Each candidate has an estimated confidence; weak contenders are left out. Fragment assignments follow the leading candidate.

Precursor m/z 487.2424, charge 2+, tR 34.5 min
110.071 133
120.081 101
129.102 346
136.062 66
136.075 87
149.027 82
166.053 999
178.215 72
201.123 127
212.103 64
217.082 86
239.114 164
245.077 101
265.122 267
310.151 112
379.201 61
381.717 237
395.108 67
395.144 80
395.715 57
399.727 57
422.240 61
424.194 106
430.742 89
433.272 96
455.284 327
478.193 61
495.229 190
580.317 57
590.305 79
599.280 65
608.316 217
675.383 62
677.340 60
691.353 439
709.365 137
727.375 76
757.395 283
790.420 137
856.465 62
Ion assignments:
110.071 → Imm-H
166.053 → y1
201.123 → y2-CH4SO
239.114 → b2
265.122 → y2
310.151 → b3
395.715 → b8-H2O²⁺
424.194 → b4
495.229 → b5
580.317 → a6
590.305 → b6-H2O
608.316 → b6
691.353 → b7-H2O
709.365 → b7
790.420 → b8-H2O
Likeliest peptide: THANALTVM[Oxidation]
Match confidence: 0.99
Elemental formula: C40H68N12O14S; Calculated mass: 972.4699 Da; Precursor mass error: +0.4 ppm; Explained intensity: 54%; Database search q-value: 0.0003; Precursor neutral mass: 972.470 Da

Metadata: The sample was taken from Homo sapiens. Experimental condition: extract: HLA-I bound peptides (immunoprecipitation). No protease step here; the peptides were measured undigested. The peptide ions were fragmented by HCD; the mass spectrometer was Orbitrap Fusion Lumos.